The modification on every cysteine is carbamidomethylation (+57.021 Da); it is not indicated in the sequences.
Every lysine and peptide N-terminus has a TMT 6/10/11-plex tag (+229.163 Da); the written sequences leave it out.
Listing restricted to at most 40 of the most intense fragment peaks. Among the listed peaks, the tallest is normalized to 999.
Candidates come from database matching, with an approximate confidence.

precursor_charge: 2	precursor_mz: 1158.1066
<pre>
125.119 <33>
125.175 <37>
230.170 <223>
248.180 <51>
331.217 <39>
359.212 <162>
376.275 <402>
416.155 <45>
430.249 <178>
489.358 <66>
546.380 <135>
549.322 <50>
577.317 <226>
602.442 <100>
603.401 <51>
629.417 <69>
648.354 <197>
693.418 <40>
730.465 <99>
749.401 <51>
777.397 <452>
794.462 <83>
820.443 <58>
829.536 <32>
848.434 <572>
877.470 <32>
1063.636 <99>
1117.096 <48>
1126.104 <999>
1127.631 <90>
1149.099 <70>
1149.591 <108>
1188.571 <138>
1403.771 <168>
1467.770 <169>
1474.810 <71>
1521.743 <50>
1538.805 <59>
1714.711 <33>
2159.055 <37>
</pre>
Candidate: EAFAEAPQDSFVTM[Oxidation]GIK
Probability correct: 99%
Not ruled out: -
Mods: oxidation on M14 | Matched intensity: 92% | Backbone bonds with an ion: 12 of 16 | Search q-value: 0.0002 | Protein: DUF4198 domain-containing protein (DQK91_18590, A0A6P1ZCS2) | Order taken from the database: P7-D9, S10-V12
Assigned peaks: 230.170 cleaved tag | 331.217 a1 | 359.212 b1 | 376.275 y1 | 430.249 b2 | 489.358 y2 | 546.380 y3 | 549.322 a3 | 577.317 b3 | 629.417 y4-CH4SO | 648.354 b4 | 693.418 y4 | 730.465 y5-CH4SO | 749.401 a5 | 777.397 b5 | 794.462 y5 | 820.443 a6 | 829.536 y6-CH4SO | 848.434 b6 | 1063.636 y8-CH4SO | 1126.104 p-CH4SO++ | 1127.631 y8 | 1149.099 p-H2O++ | 1149.591 p-NH3++ | 1188.571 b9 | 1403.771 y11-CH4SO | 1467.770 y11 | 1474.810 y12-CH4SO | 1521.743 b12 | 1538.805 y12

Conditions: The sample was taken from Oceanidesulfovibrio marinus. Conditions of this sample: run type: fraction series; strain: CS1; material: cells. enzyme=trypsin. How were the spectra acquired? On Q Exactive Plus, using HCD.